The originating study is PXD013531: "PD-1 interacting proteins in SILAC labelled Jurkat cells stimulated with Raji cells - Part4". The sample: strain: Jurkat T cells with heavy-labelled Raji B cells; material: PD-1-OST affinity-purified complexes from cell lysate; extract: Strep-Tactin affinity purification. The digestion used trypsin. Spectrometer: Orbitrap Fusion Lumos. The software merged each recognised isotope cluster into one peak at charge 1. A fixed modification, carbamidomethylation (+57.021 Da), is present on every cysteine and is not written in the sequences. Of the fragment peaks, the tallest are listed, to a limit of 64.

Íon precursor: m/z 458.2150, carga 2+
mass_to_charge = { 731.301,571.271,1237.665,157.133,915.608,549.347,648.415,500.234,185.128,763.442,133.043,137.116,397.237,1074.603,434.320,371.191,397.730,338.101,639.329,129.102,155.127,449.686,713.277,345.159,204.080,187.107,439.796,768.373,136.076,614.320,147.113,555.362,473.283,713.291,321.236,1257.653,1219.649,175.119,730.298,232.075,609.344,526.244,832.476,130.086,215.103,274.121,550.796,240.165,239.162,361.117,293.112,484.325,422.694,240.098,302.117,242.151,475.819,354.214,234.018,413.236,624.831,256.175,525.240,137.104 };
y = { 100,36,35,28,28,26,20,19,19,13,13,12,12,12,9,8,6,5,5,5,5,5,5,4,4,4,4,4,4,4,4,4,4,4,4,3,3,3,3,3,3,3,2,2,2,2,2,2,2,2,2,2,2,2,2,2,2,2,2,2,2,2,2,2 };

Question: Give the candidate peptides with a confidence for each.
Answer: ALCAEADR[+10.0083] - 0.99

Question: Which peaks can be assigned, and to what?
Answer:
133.043: imm(C(cam))
157.133: a2
185.128: b2
204.080: internal CA-CO
232.075: internal CA
274.121: internal LC
345.159: b3
361.117: internal CAE
371.191: y3
422.694: y7++
500.234: y4
571.271: y5
713.291: b7-H2O
731.301: b7

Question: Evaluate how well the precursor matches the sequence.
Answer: The error is -0.1 ppm relative to the theoretical m/z of 458.2150.